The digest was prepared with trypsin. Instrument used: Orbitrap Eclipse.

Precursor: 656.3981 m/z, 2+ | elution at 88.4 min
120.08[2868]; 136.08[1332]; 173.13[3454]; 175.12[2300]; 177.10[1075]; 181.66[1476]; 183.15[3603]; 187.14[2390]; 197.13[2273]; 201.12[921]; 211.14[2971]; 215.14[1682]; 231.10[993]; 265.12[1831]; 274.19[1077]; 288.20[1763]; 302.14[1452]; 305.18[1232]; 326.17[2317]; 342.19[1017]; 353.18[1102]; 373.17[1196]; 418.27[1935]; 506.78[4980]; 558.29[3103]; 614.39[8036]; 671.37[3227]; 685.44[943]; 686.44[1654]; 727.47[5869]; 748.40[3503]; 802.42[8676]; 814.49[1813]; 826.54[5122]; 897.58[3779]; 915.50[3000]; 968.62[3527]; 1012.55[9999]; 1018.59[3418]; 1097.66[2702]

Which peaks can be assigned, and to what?
| m/z | ion |
|---|---|
| 305.18 | y3 +GTK |
| 418.27 | y4 +I |
| 614.39 | y6 +PV |
| 727.47 | y7 +L |
| 826.54 | y8 +V |
| 897.58 | y9 +A |
| 968.62 | y10 +A |
| 1097.66 | y11 +E |
| 215.14 | b2 +LT |
| 197.13 | b2-H2O |
| 326.17 | b3-H2O |
| 187.14 | a2 |
| 302.14 | int(TEA) |
| 373.17 | int(TEAA) |

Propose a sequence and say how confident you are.
LTEAAVLPVIGTK
Est. probability: 0.99
Apparently also in the isolation window: ADIPIMLGAEGPK [z=2] - y6 558.29, y7 671.37, y8 802.42, y9 915.50, y10 1012.55